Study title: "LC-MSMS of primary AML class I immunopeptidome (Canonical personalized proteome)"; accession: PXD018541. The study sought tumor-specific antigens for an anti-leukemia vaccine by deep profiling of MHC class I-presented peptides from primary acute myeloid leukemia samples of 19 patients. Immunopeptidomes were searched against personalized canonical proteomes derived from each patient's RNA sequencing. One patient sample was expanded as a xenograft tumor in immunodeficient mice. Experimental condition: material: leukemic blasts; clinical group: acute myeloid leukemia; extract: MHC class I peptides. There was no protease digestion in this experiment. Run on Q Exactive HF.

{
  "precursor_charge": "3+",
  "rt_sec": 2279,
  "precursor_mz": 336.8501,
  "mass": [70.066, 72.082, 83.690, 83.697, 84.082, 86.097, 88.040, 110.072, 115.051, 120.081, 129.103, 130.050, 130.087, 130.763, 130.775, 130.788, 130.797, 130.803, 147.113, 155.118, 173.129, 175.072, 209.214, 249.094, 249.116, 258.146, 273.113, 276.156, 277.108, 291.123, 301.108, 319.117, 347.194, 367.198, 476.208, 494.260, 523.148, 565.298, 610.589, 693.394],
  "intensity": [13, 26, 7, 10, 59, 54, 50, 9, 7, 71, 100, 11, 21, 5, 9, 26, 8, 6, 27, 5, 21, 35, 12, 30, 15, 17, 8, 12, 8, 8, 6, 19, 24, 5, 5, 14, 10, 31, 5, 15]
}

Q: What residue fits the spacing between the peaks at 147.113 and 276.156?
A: They sit 129.043 apart, and that matches glutamate (E) (residue mass 129.043).

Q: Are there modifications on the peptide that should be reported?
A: Nope.

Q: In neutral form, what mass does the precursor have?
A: Taking the proton mass 1.00728 off the m/z and then multiplying by 3 gives 1007.528 Da.

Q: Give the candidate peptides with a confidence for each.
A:
- DSIKAFAEK [0.99]

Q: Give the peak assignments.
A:
mz,ion
129.10,y1-H2O
120.08,immonium F
84.08,immonium K-NH3
86.10,immonium L/I
88.04,a1
175.07,a2
565.30,y5
147.11,y1
347.19,y3
130.09,y1-NH3
258.15,b5++
693.39,y6
494.26,y4
276.16,y2
367.20,b7++

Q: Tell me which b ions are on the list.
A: b5 and b7.

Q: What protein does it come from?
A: Kinetochore protein Spc25 (SPC25, Q9HBM1), residues 38 to 46.

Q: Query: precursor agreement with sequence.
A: Using the theoretical m/z of 336.8502, one obtains an error of -0.3 ppm.

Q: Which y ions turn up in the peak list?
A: y1, y2, y3, y4, y5 and y6.